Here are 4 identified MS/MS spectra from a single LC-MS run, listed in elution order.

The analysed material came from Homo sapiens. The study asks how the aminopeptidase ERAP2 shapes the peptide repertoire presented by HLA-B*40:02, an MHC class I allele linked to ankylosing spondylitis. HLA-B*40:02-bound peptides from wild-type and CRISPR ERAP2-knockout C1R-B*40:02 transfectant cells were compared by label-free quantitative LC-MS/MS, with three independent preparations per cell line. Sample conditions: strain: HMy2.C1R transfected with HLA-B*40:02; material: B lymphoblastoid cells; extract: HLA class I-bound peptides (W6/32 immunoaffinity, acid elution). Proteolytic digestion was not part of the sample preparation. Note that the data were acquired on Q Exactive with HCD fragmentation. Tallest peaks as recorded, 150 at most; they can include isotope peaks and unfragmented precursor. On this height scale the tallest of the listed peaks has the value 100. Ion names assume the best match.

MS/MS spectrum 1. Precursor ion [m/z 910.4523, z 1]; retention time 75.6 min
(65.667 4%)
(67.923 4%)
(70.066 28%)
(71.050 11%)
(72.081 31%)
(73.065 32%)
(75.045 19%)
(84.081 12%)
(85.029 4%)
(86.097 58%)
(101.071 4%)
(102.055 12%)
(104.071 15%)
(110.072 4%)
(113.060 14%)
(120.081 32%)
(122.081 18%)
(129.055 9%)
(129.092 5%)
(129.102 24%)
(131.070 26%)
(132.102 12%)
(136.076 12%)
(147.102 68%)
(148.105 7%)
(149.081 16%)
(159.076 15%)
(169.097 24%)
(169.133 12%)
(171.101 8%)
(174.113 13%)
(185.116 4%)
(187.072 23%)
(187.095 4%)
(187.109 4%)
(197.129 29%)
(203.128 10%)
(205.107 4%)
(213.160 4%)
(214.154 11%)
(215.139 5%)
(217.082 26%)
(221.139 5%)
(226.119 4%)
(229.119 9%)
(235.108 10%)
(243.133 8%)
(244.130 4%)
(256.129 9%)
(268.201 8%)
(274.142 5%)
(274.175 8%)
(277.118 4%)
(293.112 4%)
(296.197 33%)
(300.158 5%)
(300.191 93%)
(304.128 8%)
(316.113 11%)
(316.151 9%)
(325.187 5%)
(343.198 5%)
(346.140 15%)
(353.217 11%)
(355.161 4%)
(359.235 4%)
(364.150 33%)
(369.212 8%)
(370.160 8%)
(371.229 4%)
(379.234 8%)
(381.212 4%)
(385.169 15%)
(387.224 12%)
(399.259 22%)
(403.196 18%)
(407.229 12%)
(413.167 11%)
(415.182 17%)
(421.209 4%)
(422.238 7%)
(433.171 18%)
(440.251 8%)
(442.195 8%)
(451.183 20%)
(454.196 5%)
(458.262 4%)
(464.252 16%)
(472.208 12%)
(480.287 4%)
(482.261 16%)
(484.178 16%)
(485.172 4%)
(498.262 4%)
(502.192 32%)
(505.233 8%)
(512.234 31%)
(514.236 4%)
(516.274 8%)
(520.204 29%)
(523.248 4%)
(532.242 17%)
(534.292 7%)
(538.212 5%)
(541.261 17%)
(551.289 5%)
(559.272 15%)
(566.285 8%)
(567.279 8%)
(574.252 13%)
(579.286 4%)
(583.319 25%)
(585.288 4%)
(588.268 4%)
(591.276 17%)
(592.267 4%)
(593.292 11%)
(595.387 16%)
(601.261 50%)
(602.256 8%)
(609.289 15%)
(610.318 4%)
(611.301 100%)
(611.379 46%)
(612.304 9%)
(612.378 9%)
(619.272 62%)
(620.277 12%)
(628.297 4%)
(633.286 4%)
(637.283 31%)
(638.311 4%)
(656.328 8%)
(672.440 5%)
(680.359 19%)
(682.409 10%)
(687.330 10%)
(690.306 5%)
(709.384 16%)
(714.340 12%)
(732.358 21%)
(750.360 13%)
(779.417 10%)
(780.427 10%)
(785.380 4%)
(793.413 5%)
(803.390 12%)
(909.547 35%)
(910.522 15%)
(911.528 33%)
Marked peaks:
m/z 274.18: y3+
m/z 217.08: b2+
m/z 364.15: b3+
m/z 451.18: b4+
m/z 538.21: b5+
m/z 637.28: b6+
m/z 750.36: b7+
m/z 433.17: b4-H2O+
m/z 520.20: b5-H2O+
m/z 619.27: b6-H2O+
m/z 732.36: b7-H2O+
m/z 803.39: b8-H2O+
m/z 609.29: a6+
m/z 300.19: internal SVL
m/z 371.23: internal SVLA
m/z 387.22: internal SSVL
m/z 421.21: internal FSSV
m/z 72.08: imm(V)
m/z 86.10: imm(L/I)
m/z 102.06: imm(E)
m/z 120.08: imm(F)
m/z 620.28: b6-H2O+ M+1
Sequence: SEFSSVLAA (secure)

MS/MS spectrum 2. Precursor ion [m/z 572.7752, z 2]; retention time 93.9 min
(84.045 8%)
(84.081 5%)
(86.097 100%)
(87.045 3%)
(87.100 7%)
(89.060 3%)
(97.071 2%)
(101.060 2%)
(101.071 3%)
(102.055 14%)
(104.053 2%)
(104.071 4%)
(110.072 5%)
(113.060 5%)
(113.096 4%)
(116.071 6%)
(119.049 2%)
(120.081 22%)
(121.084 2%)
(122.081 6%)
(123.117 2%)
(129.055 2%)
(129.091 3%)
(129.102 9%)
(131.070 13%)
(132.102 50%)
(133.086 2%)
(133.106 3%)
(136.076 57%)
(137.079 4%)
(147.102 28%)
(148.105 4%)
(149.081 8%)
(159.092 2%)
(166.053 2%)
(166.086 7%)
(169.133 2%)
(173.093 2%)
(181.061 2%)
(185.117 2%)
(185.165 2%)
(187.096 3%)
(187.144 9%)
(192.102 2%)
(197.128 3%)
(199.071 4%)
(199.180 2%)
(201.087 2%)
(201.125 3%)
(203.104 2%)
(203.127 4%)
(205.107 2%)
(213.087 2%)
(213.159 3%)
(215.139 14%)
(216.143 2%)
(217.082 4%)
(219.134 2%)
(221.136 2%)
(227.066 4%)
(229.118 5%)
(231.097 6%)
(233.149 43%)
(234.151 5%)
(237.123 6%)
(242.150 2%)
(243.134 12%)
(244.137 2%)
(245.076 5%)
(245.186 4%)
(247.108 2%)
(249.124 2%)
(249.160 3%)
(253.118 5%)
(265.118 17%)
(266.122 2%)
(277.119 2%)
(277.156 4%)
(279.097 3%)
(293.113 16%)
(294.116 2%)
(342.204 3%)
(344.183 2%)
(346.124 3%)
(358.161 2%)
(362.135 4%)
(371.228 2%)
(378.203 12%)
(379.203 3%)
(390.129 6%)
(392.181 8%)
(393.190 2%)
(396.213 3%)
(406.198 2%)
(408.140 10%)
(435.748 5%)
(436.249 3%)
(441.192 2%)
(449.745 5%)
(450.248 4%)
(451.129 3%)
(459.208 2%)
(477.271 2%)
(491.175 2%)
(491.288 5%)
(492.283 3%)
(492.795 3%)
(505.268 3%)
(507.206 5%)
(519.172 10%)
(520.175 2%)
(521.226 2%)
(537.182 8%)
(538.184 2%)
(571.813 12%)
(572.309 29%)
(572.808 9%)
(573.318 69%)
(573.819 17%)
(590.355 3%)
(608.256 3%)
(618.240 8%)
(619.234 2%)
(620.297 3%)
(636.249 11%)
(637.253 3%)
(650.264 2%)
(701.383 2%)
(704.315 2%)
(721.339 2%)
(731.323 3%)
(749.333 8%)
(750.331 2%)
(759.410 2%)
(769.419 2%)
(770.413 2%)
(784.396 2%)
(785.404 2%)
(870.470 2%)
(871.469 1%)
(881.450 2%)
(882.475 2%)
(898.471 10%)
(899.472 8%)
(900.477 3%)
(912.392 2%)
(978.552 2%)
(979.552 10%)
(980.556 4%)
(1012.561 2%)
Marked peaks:
m/z 132.10: y1+
m/z 233.15: y2+
m/z 396.21: y3+
m/z 245.08: b2+
m/z 408.14: b3+
m/z 537.18: b4+
m/z 636.25: b5+
m/z 749.33: b6+
m/z 912.39: b7+
m/z 215.14: y2-H2O+
m/z 378.20: y3-H2O+
m/z 491.29: y4-H2O+
m/z 590.36: y5-H2O+
m/z 227.07: b2-H2O+
m/z 390.13: b3-H2O+
m/z 519.17: b4-H2O+
m/z 618.24: b5-H2O+
m/z 731.32: b6-H2O+
m/z 102.06: a1+
m/z 217.08: a2+
m/z 608.26: a5+
m/z 721.34: a6+
m/z 185.17: internal VL-CO
m/z 201.13: internal EV-CO
m/z 213.16: internal VL
m/z 229.12: internal EV
m/z 237.12: internal YT-CO
m/z 247.11: internal YT-H2O
m/z 249.16: internal LY-CO
m/z 265.12: internal YT
m/z 277.16: internal LY
m/z 279.10: internal DY
m/z 293.11: internal YE
m/z 342.20: internal EVL
m/z 392.18: internal YEV
m/z 477.27: internal VLYT
m/z 505.27: internal YEVL
m/z 507.21: internal DYEV
m/z 84.05: imm(E-H2O)
m/z 86.10: imm(L/I)
m/z 136.08: imm(Y)
m/z 87.10: imm(L/I) M+1
m/z 133.11: y1+ M+1
m/z 137.08: imm(Y) M+1
m/z 216.14: y2-H2O+ M+1
m/z 234.15: y2+ M+1
m/z 266.12: internal YT M+1
m/z 294.12: internal YE M+1
m/z 379.20: y3-H2O+ M+1
m/z 520.18: b4-H2O+ M+1
m/z 538.18: b4+ M+1
m/z 637.25: b5+ M+1
m/z 750.33: b6+ M+1
Sequence: EDYEVLYTI (secure)

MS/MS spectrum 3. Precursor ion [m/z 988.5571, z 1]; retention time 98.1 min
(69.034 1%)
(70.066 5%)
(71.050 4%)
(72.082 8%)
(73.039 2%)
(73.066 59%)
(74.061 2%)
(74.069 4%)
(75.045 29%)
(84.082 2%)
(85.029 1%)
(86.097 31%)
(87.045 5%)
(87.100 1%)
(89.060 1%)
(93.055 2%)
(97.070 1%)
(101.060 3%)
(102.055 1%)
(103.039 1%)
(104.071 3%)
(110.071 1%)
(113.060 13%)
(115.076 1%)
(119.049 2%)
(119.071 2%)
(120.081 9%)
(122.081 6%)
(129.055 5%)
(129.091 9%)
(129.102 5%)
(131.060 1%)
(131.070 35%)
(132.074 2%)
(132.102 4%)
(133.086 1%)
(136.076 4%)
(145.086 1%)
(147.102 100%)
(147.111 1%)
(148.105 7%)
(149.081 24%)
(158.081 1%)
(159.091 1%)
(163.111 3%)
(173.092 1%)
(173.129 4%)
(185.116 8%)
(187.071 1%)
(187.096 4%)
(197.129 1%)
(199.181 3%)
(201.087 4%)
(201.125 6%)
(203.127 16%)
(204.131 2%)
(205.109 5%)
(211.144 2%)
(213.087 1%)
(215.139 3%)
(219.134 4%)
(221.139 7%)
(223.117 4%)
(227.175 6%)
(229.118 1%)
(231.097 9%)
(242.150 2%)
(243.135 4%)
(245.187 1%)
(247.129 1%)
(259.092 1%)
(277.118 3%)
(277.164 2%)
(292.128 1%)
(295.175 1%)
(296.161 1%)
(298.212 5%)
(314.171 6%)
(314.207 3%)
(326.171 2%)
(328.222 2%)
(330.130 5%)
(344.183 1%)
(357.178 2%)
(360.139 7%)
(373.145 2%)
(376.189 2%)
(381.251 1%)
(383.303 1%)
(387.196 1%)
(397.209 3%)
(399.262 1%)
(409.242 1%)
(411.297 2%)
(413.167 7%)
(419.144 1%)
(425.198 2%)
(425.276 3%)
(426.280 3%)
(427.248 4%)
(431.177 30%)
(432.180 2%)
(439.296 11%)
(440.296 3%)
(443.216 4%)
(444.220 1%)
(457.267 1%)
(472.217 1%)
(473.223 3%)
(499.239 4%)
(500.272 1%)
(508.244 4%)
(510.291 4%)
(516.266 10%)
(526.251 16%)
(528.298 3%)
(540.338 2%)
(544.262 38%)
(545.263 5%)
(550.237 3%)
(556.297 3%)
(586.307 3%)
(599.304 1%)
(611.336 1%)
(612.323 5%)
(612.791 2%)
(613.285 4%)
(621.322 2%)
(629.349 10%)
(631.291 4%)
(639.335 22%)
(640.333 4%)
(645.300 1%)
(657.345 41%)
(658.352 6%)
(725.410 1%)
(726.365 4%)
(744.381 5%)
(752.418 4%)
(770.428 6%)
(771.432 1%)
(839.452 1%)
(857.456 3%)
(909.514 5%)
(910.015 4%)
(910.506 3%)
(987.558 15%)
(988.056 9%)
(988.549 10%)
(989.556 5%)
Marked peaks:
m/z 132.10: y1+
m/z 219.13: y2+
m/z 231.10: b2+
m/z 360.14: b3+
m/z 431.18: b4+
m/z 544.26: b5+
m/z 657.35: b6+
m/z 770.43: b7+
m/z 857.46: b8+
m/z 201.13: y2-H2O+
m/z 314.21: y3-H2O+
m/z 413.17: b4-H2O+
m/z 526.25: b5-H2O+
m/z 639.34: b6-H2O+
m/z 752.42: b7-H2O+
m/z 839.45: b8-H2O+
m/z 74.06: a1+
m/z 516.27: a5+
m/z 629.35: a6+
m/z 988.55: precursor+
m/z 296.16: internal EAI-H2O
m/z 298.21: internal AIL
m/z 314.17: internal EAI
m/z 330.13: internal EEA
m/z 411.30: internal AILI
m/z 443.22: internal EEAI
m/z 86.10: imm(L/I)
m/z 102.06: imm(E)
m/z 87.10: imm(L/I) M+1
m/z 432.18: b4+ M+1
m/z 444.22: internal EEAI M+1
m/z 545.26: b5+ M+1
m/z 640.33: b6-H2O+ M+1
m/z 658.35: b6+ M+1
m/z 771.43: b7+ M+1
m/z 989.56: precursor+ M+1
Sequence: TEEAILISL (secure)

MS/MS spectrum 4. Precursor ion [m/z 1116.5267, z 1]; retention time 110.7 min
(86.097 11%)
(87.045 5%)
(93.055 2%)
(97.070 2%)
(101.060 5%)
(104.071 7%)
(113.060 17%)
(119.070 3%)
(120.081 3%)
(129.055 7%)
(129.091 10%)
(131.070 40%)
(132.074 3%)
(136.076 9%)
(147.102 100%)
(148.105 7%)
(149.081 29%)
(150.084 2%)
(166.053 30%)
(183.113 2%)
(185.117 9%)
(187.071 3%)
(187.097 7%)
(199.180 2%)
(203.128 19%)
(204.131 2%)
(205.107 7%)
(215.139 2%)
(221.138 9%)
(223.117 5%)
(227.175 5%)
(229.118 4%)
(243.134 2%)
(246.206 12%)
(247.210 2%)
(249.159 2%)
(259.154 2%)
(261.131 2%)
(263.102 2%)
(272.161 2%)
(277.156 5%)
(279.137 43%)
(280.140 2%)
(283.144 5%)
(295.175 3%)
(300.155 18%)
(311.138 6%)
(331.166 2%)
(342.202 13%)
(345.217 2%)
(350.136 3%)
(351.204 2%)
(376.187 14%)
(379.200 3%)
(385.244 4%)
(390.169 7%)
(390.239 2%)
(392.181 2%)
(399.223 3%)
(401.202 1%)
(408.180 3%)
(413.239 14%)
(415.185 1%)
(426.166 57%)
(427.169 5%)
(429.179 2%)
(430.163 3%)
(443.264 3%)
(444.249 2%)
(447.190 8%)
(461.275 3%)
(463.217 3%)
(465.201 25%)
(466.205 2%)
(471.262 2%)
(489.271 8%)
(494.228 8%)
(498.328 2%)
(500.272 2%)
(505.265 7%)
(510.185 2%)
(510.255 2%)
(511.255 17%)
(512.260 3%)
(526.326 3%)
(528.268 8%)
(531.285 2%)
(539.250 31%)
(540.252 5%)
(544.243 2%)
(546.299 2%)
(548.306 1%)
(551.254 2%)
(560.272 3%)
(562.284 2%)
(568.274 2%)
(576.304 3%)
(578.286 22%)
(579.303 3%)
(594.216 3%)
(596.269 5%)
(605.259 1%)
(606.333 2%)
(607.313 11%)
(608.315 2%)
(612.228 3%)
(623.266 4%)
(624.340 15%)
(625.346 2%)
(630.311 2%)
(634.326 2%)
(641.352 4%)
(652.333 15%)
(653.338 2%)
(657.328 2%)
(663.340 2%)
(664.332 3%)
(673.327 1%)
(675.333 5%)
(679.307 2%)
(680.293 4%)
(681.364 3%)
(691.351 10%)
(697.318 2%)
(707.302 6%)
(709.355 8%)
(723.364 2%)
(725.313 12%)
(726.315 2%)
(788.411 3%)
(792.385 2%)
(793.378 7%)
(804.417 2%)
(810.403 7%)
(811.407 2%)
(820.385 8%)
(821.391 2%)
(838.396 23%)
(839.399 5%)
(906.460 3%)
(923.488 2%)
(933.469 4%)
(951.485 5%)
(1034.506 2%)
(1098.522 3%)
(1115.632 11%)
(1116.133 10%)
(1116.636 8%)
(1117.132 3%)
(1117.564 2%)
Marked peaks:
m/z 166.05: y1+
m/z 279.14: y2+
m/z 408.18: y3+
m/z 465.20: y4+
m/z 578.29: y5+
m/z 311.14: b2+
m/z 426.17: b3+
m/z 539.25: b4+
m/z 652.33: b5+
m/z 709.36: b6+
m/z 838.40: b7+
m/z 951.49: b8+
m/z 215.14: y2-CH4SO+
m/z 390.17: y3-H2O+
m/z 401.20: y4-CH4SO+
m/z 447.19: y4-H2O+
m/z 560.27: y5-H2O+
m/z 634.33: b5-H2O+
m/z 691.35: b6-H2O+
m/z 820.39: b7-H2O+
m/z 933.47: b8-H2O+
m/z 283.14: a2+
m/z 511.26: a4+
m/z 624.34: a5+
m/z 681.36: a6+
m/z 810.40: a7+
m/z 923.49: a8+
m/z 1098.52: precursor-H2O+
m/z 300.16: internal LGE
m/z 342.20: internal DLL
m/z 376.19: internal FDL
m/z 399.22: internal DLLG
m/z 413.24: internal LLGE
m/z 489.27: internal FDLL
m/z 86.10: imm(L/I)
m/z 120.08: imm(F)
m/z 136.08: imm(Y)
m/z 280.14: y2+ M+1
m/z 427.17: b3+ M+1
m/z 466.21: y4+ M+1
m/z 512.26: a4+ M+1
m/z 540.25: b4+ M+1
m/z 625.35: a5+ M+1
m/z 653.34: b5+ M+1
m/z 811.41: a7+ M+1
m/z 821.39: b7-H2O+ M+1
m/z 839.40: b7+ M+1
Sequence: YFDLLGELM(ox) (secure)